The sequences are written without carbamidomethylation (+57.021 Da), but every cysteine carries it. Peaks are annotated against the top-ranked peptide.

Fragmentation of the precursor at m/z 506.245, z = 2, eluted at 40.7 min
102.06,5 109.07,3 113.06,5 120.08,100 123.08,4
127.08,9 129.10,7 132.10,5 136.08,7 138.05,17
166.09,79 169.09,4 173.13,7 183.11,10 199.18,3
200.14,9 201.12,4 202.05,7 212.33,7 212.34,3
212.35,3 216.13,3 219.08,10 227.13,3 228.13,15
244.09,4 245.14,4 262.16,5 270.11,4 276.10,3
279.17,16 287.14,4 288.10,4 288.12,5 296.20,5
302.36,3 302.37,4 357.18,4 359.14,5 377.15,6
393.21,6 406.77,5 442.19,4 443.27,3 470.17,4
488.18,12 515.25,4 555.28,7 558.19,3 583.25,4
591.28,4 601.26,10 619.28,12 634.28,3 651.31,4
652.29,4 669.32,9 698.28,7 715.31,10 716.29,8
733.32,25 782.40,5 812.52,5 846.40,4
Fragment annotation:
166.09 → y1
279.17 → y2
393.21 → y3
219.08 → b2
276.10 → b3
377.15 → b4
619.28 → b6
733.32 → b7
846.40 → b8
359.14 → b4-H2O
442.19 → b5-CH4SO
488.18 → b5-H2O
555.28 → b6-CH4SO
601.26 → b6-H2O
669.32 → b7-CH4SO
715.31 → b7-H2O
716.29 → b7-NH3
782.40 → b8-CH4SO
591.28 → a6
200.14 → internal LN-CO
228.13 → internal LN
270.11 → internal GTE-H2O
288.12 → internal GTE
357.18 → internal ELN
102.06 → immonium E
120.08 → immonium F
Match: AM(ox)GTELNLF (confidence 99%)
Modified residues: oxidation on M2
Calculated mass: 1010.4743 Da
Explained intensity: 66%
Cleavages seen: 6 of 8
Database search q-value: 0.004
Specificity: one end was not made by the enzyme
Residues the ladder does not order: A1-M2, E5-L6

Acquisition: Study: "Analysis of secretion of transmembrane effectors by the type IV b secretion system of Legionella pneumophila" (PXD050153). Organism: Legionella pneumophila. Protein cleavage by trypsin. MS instrument: Q Exactive | fragmentation: HCD.